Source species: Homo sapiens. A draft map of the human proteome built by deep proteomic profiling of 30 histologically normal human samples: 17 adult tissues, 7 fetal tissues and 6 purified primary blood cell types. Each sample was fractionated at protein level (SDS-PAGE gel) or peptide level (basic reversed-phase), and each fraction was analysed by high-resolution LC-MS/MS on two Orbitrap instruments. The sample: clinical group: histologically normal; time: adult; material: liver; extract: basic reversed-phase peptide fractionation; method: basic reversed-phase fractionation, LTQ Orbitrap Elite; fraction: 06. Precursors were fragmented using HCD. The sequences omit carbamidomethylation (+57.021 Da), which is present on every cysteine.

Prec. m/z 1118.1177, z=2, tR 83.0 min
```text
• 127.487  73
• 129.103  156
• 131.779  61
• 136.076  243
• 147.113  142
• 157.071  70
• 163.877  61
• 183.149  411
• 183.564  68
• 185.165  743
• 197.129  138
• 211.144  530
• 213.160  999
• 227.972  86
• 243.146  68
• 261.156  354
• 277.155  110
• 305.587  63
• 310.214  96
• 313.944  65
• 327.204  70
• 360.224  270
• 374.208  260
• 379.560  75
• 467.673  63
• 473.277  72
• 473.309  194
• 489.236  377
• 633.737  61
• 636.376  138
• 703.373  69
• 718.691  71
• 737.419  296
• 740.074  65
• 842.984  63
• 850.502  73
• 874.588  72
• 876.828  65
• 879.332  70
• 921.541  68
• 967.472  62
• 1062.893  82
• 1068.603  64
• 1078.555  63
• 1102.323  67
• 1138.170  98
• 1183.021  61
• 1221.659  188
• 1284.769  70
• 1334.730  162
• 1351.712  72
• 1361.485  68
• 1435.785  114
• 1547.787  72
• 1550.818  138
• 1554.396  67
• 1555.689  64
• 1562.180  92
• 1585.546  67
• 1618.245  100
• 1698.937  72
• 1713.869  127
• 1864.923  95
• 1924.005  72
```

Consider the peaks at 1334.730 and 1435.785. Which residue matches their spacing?
The match is threonine (T): gap 101.055, residue mass 101.048.

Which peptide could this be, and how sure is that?
VIVPLYDTLGNEAITYIVNK
Estimated probability: 0.99
Could also be: none close

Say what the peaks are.
| m/z | ion |
|---|---|
| 129.10 | y1-18 |
| 136.08 | imm. Y |
| 147.11 | y1 |
| 183.15 | int PL-28 |
| 185.17 | a2 |
| 197.13 | int VP |
| 211.14 | int PL |
| 213.16 | b2 |
| 243.15 | y2-18 |
| 261.16 | y2 |
| 277.16 | int LY |
| 310.21 | int IVP |
| 327.20 | int IVN |
| 360.22 | y3 |
| 374.21 | int PLY |
| 473.28 | int VPLY |
| 473.31 | y4 |
| 489.24 | int PLYD |
| 636.38 | y5 |
| 737.42 | y6 |
| 850.50 | y7 |
| 921.54 | y8 |
| 1221.66 | y11 |
| 1334.73 | y12 |
| 1435.79 | y13 |
| 1550.82 | y14 |
| 1713.87 | y15 |
| 1924.01 | y17 |

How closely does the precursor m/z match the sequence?
Error in ppm: +0.5 (calculated m/z 1118.1172).